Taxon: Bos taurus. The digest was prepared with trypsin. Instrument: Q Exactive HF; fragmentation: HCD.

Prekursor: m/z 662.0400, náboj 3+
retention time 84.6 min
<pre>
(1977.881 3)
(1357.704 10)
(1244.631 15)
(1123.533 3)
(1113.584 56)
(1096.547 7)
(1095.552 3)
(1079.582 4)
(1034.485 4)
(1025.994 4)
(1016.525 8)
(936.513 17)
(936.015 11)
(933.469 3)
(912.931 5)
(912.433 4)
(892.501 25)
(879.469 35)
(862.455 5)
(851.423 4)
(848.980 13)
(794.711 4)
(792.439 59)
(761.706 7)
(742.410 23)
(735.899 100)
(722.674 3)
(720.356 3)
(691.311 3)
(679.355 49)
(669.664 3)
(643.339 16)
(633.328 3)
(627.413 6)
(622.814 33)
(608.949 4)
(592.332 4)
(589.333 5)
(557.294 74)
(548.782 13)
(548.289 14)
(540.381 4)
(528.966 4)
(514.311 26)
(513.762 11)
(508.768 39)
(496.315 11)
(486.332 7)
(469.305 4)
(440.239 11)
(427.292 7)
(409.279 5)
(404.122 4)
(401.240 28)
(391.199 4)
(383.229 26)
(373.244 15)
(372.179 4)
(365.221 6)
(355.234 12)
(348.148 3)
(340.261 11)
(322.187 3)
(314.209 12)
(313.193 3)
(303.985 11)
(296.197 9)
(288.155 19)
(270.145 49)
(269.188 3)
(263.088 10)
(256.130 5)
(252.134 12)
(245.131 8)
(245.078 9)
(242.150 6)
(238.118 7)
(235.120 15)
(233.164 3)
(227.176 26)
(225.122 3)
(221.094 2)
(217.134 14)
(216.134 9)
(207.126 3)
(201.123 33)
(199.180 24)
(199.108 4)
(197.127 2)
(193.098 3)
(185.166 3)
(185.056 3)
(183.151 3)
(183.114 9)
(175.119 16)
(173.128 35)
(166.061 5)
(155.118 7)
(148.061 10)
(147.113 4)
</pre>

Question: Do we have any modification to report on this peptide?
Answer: No.

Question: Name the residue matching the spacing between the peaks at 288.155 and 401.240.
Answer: The gap amounts to 113.085; the matching residue is leucine or isoleucine (L/I) at residue mass 113.084.

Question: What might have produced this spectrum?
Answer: LSSLIIIMPHHVEPLER
Match probability: 99%

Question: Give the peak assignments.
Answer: a(2) 173.13, y(1) 175.12, b(2)-H2O 183.11, internal LI-CO 199.18, b(2) 201.12, internal PH-CO 207.13, internal LI 227.18, internal PH 235.12, internal IM 245.13, b(3)-H2O 270.15, b(3) 288.16, internal SLI-H2O 296.20, internal SLI 314.21, internal LII 340.26, internal PHH 372.18, a(4) 373.24, b(4)-H2O 383.23, b(4) 401.24, internal SLII 427.29, y(7)^2 440.24, b(5)-H2O 496.32, y(8)^2 508.77, y(9)-H2O^2 548.29, y(9)-NH3^2 548.78, y(9)^2 557.29, y(10)^2 622.81, b(6) 627.41, y(5) 643.34, y(11)^2 679.36, y(6) 742.41, y(13)^2 792.44, y(14)^2 848.98, y(7) 879.47, y(15)^2 892.50, y(16)^2 936.02, y(16)^2 M+1 936.51, y(8) 1016.53, y(9)-NH3 1096.55, y(9) 1113.58, y(10) 1244.63, y(11) 1357.70

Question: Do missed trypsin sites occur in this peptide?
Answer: Missed sites: 0.

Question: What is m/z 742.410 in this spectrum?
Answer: The m/z 742.410 peak is y(6), meaning the last 6 residues (VEPLER), charge 1+.

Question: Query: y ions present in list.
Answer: y1, y5, y6, y7, y8, y9, y10, y11, y13, y14, y15 and y16.